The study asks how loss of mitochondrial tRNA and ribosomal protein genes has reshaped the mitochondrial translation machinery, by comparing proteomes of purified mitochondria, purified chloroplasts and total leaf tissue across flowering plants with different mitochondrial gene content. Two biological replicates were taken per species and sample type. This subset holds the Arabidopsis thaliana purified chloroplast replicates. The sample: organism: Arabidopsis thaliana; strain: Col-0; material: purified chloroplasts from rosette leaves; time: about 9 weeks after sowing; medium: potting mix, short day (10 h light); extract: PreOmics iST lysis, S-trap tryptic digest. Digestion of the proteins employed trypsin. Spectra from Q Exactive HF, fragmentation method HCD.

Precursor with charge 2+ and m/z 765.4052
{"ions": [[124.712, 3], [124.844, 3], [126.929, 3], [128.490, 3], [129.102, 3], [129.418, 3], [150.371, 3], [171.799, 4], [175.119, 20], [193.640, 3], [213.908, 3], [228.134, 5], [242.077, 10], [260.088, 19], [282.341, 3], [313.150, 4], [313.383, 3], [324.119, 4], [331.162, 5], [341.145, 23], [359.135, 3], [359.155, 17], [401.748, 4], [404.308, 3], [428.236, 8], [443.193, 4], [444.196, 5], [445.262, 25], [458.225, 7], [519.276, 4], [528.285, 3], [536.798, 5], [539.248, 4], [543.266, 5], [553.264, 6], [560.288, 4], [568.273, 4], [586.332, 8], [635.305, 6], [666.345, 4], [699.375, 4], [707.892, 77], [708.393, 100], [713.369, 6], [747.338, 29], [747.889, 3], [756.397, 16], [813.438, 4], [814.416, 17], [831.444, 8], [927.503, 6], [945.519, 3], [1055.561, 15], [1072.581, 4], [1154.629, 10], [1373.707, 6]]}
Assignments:
175.119,y1+
228.134,internal VQ
242.077,b3-H2O+
260.088,b3+
331.162,a4+
341.145,b4-H2O+
359.155,b4+
428.236,y3-NH3+
445.262,y3+
458.225,b5+
528.285,y9-NH3++
536.798,y9++
543.266,y4-NH3+
560.288,y4+
568.273,b6-H2O+
586.332,y10++
699.375,b7+
707.892,y13++
708.393,y13++ M+1
713.369,y6-NH3+
756.397,parent-H2O++
813.438,y7-H2O+
814.416,y7-NH3+
831.444,y7+
927.503,y8-NH3+
1055.561,y9-NH3+
1072.581,y9+
1154.629,y10-NH3+
Candidate: DGSVVQLTAVDNRR
Confidence: confident, 99%
Modifications: none; Chemical formula: C62H108N22O23; Calculated monoisotopic mass: 1528.7958 Da; Bonds covered: 8 of 13; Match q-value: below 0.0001; Precursor neutral mass: 1528.796 Da